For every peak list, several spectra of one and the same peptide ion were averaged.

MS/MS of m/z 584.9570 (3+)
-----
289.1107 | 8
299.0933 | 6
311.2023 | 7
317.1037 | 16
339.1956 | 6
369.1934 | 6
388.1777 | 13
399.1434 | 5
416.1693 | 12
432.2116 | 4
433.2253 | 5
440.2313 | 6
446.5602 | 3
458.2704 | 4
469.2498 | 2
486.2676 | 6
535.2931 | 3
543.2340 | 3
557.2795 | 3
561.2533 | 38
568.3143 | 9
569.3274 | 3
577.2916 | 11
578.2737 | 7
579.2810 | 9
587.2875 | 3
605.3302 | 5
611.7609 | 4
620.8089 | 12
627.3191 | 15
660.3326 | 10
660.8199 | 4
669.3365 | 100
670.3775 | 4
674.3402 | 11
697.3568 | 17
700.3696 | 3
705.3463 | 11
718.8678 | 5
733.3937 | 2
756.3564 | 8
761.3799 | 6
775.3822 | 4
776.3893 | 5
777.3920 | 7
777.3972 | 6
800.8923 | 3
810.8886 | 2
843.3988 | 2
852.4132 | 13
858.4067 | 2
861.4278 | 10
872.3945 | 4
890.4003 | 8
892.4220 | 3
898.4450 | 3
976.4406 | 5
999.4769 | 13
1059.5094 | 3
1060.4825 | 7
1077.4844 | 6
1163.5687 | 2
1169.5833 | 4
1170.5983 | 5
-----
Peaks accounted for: 289.1107 a3; 299.0933 b3-18; 317.1037 b3; 339.1956 int(PAGL); 369.1934 y3; 388.1777 a4; 399.1434 b4-17; 416.1693 b4; 440.2313 y4; 486.2676 int(PAGLF); 577.2916 y5; 579.2810 prec-17^3; 620.8089 y11^2; 660.8199 y12-17^2; 669.3365 y12^2; 705.3463 y6; 718.8678 y13^2; 776.3893 y14^2; 810.8886 y15-18^2; 852.4132 y7; 999.4769 y8; 1169.5833 y10; 1170.5983 y10+i
Candidates:
1) NSN(deam)VPAGLFFQHAGHR (80%)
2) N(deam)SNVPAGLFFQHAGHR (15%)
The site of the modification is ambiguous.

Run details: Biological source: Zea mays. The peptide ions were fragmented by CID.